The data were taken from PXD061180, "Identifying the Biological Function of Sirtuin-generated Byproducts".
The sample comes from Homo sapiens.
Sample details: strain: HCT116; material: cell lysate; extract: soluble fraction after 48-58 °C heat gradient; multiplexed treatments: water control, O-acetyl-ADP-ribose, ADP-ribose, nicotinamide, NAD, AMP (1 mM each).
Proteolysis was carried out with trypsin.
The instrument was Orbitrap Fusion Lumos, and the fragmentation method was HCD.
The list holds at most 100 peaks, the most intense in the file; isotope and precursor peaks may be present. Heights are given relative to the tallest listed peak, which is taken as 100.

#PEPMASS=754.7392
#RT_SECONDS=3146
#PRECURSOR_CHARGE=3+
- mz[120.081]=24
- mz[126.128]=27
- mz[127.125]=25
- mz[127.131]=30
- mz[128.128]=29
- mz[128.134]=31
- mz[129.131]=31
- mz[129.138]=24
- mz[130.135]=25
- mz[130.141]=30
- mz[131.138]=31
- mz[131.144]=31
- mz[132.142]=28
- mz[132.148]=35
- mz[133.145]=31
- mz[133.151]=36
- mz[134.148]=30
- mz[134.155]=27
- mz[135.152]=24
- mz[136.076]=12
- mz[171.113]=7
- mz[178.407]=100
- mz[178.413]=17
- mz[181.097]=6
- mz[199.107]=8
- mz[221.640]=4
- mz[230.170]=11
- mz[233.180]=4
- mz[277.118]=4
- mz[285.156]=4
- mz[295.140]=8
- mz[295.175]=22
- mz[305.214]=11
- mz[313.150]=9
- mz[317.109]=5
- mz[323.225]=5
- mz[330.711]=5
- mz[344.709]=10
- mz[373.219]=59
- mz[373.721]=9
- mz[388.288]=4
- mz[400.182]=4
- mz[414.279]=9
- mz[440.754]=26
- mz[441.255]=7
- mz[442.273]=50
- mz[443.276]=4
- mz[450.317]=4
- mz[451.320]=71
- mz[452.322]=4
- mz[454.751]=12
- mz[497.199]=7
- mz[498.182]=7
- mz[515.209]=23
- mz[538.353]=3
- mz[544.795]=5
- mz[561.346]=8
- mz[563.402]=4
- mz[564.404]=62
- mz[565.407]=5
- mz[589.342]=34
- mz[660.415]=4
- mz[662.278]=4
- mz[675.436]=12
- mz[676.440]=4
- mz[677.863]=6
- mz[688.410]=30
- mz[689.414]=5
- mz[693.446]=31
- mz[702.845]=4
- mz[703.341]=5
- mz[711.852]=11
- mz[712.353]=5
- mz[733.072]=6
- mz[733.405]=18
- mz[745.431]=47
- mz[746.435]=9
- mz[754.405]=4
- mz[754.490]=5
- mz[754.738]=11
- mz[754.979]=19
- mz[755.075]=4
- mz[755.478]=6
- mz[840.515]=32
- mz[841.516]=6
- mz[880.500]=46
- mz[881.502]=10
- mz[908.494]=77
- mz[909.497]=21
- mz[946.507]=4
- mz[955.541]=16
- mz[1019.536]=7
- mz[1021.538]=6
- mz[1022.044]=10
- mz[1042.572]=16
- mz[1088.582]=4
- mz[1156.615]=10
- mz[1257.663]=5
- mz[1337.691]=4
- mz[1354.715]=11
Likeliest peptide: [TMTpro]-HFVGYPTNSDFELK[TMTpro] (confidence 99%)
Modified residues: a TMTpro tag on the N-terminus and a TMTpro tag on K14 | Chemical formula: C93[13C]14H158N20[15N]4O29 | Precursor error: -0.9 ppm | Intensity explained: 83% | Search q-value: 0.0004 | Source protein: Prostaglandin reductase 1 (PTGR1, Q14914) | Protein's organism: Homo sapiens | Measured neutral mass: 2261.196 Da | Order not shown by the fragments: none
Peak annotations:
* 120.081 = immonium F
* 126.128 = reporter ion
* 127.125 = reporter ion
* 127.131 = reporter ion
* 128.128 = reporter ion
* 128.134 = reporter ion
* 129.131 = reporter ion
* 129.138 = reporter ion
* 130.135 = reporter ion
* 130.141 = reporter ion
* 131.138 = reporter ion
* 131.144 = reporter ion
* 132.142 = reporter ion
* 132.148 = reporter ion
* 133.145 = reporter ion
* 133.151 = reporter ion
* 134.148 = reporter ion
* 134.155 = reporter ion
* 135.152 = reporter ion
* 136.076 = immonium Y
* 171.113 = internal PT-CO
* 181.097 = internal PT-H2O
* 199.107 = internal PT
* 221.640 = b1(2+)
* 277.118 = internal FE
* 295.140 = internal PTN-H2O
* 295.175 = b2(2+)
* 305.214 = tag ion
* 313.150 = internal PTN
* 317.109 = internal NSD
* 344.709 = b3(2+)
* 373.219 = b4(2+)
* 373.721 = b4(2+) M+1
* 400.182 = internal PTNS
* 414.279 = a1
* 442.273 = b1
* 443.276 = b1 M+1
* 451.320 = y1
* 452.322 = y1 M+1
* 454.751 = b5(2+)
* 515.209 = internal PTNSD
* 544.795 = b7-H2O(2+)
* 561.346 = a2
* 564.404 = y2
* 565.407 = y2 M+1
* 589.342 = b2
* 660.415 = a3
* 662.278 = internal PTNSDF
* 675.436 = y3-H2O
* 676.440 = y3-H2O M+1
* 677.863 = y9(2+)
* 688.410 = b3
* 689.414 = b3 M+1
* 693.446 = y3
* 702.845 = b10-H2O(2+)
* 703.341 = b10-NH3(2+)
* 711.852 = b10(2+)
* 712.353 = b10(2+) M+1
* 745.431 = b4
* 746.435 = b4 M+1
* 754.738 = p(3+)
* 755.075 = p(3+) M+1
* 840.515 = y4
* 841.516 = y4 M+1
* 880.500 = a5
* 881.502 = a5 M+1
* 908.494 = b5
* 909.497 = b5 M+1
* 955.541 = y5
* 1042.572 = y6
* 1088.582 = b7-H2O
* 1156.615 = y7
* 1257.663 = y8
* 1337.691 = y9-NH3
* 1354.715 = y9